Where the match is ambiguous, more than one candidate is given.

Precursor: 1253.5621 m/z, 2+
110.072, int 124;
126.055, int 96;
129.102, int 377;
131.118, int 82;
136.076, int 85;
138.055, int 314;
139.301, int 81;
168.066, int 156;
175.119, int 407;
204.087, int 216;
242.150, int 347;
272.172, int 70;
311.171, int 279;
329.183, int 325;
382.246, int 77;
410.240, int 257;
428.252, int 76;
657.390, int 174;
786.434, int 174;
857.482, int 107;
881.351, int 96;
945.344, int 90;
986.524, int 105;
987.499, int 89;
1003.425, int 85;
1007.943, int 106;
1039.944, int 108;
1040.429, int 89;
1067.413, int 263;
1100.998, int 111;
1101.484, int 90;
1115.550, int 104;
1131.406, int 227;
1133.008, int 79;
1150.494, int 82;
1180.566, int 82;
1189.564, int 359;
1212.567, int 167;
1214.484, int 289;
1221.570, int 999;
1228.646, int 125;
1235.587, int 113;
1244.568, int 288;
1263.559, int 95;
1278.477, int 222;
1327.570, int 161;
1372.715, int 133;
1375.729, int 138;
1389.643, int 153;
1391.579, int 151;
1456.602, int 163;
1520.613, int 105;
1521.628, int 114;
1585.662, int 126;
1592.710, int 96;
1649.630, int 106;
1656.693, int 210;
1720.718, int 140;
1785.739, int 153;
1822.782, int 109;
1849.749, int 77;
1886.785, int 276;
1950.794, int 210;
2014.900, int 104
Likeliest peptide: IQSVKTEAEELFGETM[+15.9949]EM[+15.9949]MDR
Assignment confidence: 0.40
Close rivals: IQSVKTEAEELFGETMEM[+15.9949]M[+15.9949]DR, 0.30; IQSVKTEAEELFGETM[+15.9949]EMM[+15.9949]DR, 0.30
Too few site-determining ions to place the modification firmly.
Protein match: Laminin subunit beta-3 (LAMB3, Q13751)
Taxon: Homo sapiens
Neutral mass: 2505.110 Da
Peaks accounted for, taking the likeliest candidate:
m/z 1221.57: prec-CH4SO++
m/z 175.12: y1
m/z 242.15: b2
m/z 329.18: b3
m/z 1214.48: y10-CH4SO
m/z 1244.57: prec-H2O++
m/z 311.17: b3-H2O
m/z 1886.79: y16-CH4SO
m/z 1067.41: y9-CH4SO
m/z 410.24: b4-H2O
m/z 1131.41: y9
m/z 1278.48: y10
m/z 1950.79: y16
m/z 1656.69: y14-CH4SO
m/z 657.39: b6
m/z 786.43: b7
m/z 1327.57: y11-CH4SO
m/z 1785.74: y15-CH4SO
m/z 1391.58: y11
m/z 1720.72: y14
m/z 1375.73: b12
m/z 1585.66: y13-CH4SO
m/z 1228.65: b11
m/z 1521.63: y12 isotope
m/z 1101.00: y19-CH4SO++
m/z 1039.94: y17++
m/z 857.48: b8
m/z 1007.94: y17-CH4SO++
m/z 1649.63: y13
m/z 1520.61: y12
m/z 986.52: b9
m/z 1115.55: b10
m/z 881.35: y7-CH4SO
m/z 945.34: y7
m/z 1133.01: y19++
m/z 1849.75: y15
m/z 428.25: b4

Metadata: The sample under study is from Homo sapiens. Experimental condition: material: integrin adhesion complexes from keratinocytes; time: 72 h culture; extract: DTBP-crosslinked integrin adhesion complex isolation, in-gel trypsin digestion. Digestion enzyme: trypsin. What were the spectra measured on? Q Exactive HF.